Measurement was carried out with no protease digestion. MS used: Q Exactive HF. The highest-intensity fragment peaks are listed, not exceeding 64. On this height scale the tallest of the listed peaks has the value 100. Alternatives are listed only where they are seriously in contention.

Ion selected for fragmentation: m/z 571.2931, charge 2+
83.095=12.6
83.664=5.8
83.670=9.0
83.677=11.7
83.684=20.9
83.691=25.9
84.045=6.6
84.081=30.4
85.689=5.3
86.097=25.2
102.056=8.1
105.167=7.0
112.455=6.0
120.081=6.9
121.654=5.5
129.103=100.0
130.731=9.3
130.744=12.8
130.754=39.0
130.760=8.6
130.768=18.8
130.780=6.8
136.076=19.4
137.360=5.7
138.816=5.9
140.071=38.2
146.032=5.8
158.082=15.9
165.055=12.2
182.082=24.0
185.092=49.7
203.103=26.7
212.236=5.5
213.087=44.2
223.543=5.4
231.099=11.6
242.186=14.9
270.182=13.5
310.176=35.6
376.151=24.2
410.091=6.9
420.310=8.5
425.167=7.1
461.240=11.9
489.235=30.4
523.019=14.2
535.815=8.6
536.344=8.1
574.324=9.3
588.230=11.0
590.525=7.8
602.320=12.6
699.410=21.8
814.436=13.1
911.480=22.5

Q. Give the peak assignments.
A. 182.082 y1+ +Y, 310.176 y2+ +K, 536.344 y4+ +LL, 699.410 y5+ +Y, 814.436 y6+ +D, 911.480 y7+ +P, 231.099 b2+ +ET, 213.087 b2-H2O+, 425.167 b4-H2O+, 588.230 b5-H2O+, 102.056 a1+, 203.103 a2+, 376.151 PDY internal, 489.235 PDYL internal, 602.320 PDYLL internal, 84.045 E-H2O immonium, 84.081 K-NH3 immonium, 86.097 L/I immonium, 136.076 Y immonium

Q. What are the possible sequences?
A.
1. ETPDYLLKY (firm)